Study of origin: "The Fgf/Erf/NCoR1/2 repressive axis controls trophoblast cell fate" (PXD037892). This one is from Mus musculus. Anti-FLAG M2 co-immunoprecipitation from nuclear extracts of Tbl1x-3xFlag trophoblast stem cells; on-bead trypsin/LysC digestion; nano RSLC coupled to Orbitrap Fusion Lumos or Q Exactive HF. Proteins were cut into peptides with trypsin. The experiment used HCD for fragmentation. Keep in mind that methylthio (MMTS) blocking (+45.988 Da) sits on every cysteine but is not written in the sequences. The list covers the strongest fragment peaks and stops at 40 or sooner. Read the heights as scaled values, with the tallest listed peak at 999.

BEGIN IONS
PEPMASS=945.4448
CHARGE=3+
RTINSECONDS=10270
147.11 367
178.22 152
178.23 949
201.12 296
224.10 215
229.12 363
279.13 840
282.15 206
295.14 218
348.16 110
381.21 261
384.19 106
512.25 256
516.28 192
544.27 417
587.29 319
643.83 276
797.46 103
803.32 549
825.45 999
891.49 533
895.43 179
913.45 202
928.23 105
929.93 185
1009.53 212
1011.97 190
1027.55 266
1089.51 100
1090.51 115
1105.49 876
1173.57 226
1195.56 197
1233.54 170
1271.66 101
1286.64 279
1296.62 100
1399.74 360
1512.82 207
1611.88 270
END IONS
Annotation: y1 at 147.11; y9 at 891.49; y14 at 1399.74; y17(2+) at 929.93; y20(2+) at 1089.51; b2 at 229.12; b3-H2O at 282.15; a2 at 201.12; int. PLTFG at 516.28
Match: VEAEDLGVYYCFQGSHVPLTFGAGTK (90%)
Mods: only the fixed ones
Molecular formula: C128H188N30O39S2
Calculated monoisotopic mass: 2833.3091 Da
Error: +1.2 ppm
Matched intensity: 22%
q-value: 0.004
Residues the ladder does not order: V1-E2, A3-L6, G7-Y9, Y10-F12, Q13-V17, P18-T25